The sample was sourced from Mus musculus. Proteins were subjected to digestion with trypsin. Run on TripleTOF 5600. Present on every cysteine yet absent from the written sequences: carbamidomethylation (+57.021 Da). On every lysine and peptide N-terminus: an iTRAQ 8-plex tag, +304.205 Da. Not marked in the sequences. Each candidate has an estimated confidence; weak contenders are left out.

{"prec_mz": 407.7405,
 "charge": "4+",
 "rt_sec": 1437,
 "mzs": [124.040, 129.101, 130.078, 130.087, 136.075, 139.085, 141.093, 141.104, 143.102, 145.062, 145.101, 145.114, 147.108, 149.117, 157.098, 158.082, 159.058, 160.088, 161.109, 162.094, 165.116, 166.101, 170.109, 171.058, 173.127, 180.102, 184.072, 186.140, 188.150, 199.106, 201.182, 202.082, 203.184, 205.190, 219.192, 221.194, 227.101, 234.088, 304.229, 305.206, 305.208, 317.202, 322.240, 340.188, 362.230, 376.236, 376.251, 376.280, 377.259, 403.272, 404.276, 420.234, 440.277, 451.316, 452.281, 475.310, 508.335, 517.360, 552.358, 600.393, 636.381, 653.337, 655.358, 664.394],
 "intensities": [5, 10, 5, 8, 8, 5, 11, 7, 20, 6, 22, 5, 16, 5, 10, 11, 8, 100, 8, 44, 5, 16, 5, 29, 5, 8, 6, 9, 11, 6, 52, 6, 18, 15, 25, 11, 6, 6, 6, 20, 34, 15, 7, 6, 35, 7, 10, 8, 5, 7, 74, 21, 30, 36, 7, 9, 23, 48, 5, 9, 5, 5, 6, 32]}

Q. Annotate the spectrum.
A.
202.082: internal-GSG
305.208: tag ion
376.280: a1
404.276: b1
451.316: y1
508.335: y2
517.360: b2
600.393: b3-CH4SO
664.394: b3

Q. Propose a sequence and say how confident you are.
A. VIM[+15.9949]VGSGGVGK (90%)

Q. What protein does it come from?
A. Ras-related protein Ral-A (Rala, P63321), residues 17 to 27 (other genes whose proteins hold it: 1).